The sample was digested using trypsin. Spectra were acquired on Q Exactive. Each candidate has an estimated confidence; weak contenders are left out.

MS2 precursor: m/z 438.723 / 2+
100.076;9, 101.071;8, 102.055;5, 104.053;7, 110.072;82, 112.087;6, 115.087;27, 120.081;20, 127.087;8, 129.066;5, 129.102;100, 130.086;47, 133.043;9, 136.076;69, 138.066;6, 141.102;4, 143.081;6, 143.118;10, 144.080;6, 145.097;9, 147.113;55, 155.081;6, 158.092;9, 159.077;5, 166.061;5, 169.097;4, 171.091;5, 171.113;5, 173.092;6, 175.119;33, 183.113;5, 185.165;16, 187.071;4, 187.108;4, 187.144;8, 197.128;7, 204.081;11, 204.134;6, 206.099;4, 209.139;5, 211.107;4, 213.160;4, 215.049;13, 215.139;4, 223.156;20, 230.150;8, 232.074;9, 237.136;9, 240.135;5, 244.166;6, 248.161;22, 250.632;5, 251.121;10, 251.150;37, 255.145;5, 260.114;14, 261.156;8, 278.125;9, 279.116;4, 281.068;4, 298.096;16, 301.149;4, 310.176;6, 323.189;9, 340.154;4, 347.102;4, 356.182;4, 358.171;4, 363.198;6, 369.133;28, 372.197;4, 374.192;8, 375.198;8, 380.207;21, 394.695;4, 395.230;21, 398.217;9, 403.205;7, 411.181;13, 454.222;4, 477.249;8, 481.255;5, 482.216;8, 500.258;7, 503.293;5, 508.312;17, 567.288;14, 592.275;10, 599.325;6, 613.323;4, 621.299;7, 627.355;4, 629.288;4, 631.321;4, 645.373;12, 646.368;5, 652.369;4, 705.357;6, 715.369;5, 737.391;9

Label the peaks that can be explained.
y(1) +K = 147.113 | y(2) +T = 248.161 | y(3) +F = 395.230 | y(4) +L = 508.312 | y(5) +H = 645.373 | y(5)++ = 323.189 | y(6)++ +C[Carbamidomethyl] = 403.205 | b(2) +AC[Carbamidomethyl] = 232.074 | b(3) +H = 369.133 | b(4) +L = 482.216 | b(5) +F = 629.288 | y(1)-H2O = 129.102 | y(1)-NH3 = 130.086 | y(2)-H2O = 230.150 | y(5)-H2O = 627.355 | y(6)-NH3++ = 394.695 | a(2) = 204.081 | a(4) = 454.222 | int. HLF = 398.217 | int. C[Carbamidomethyl]HL = 411.181 | H immonium = 110.072 | F immonium = 120.081 | C(cam) immonium = 133.043

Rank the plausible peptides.
AC[Carbamidomethyl]HLFTK (confident)